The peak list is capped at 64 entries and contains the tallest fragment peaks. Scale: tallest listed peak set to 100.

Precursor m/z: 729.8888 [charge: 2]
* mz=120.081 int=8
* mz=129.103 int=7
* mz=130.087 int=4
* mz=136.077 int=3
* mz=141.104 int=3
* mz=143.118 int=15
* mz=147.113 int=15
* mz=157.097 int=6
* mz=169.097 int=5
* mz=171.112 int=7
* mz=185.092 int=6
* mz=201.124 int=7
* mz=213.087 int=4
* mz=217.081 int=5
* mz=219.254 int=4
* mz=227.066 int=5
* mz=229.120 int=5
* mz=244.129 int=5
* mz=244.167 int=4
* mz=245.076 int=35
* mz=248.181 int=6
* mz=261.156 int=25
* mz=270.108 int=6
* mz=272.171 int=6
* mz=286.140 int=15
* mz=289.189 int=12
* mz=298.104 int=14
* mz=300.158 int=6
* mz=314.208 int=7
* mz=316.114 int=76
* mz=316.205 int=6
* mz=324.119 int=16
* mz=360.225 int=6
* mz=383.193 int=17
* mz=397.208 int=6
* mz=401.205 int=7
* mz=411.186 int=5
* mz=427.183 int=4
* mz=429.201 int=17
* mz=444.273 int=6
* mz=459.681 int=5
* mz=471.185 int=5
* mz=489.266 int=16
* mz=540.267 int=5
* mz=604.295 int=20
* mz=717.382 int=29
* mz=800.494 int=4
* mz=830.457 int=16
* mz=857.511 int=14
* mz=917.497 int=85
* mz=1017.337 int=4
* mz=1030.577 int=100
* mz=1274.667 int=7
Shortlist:
* EN[Deamidated]AILSLIDEVNK (confidence 0.98)
Modified residues: deamidation on N2; Monoisotopic mass: 1457.7613 Da; Matched intensity: 71%; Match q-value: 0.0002
Annotated peaks:
129.103: y1-H2O
130.087: y1-NH3
147.113: y1
201.124: internal LS
217.081: a2
227.066: b2-H2O
229.120: internal ID
244.129: y2-NH3
245.076: b2
261.156: y2
298.104: b3-H2O
300.158: internal N[Deamidated]AI
314.208: internal ILS
316.114: b3
360.225: y3
401.205: a4
411.186: b4-H2O
429.201: b4
489.266: y4
604.295: y5
717.382: y6
830.457: y7
917.497: y8
1030.577: y9

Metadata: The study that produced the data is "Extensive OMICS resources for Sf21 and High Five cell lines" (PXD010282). Species in the dataset: Spodoptera frugiperda and Trichoplusia ni. Sample details: strain: High Five; material: cells; extract: tryptic peptides, high pH reversed-phase prefractionated; method: MaxQuant Andromeda peak list, HCD FTMS. enzyme=trypsin. Multiply charged fragments may be listed at their singly charged m/z, since the data were charge-deconvoluted.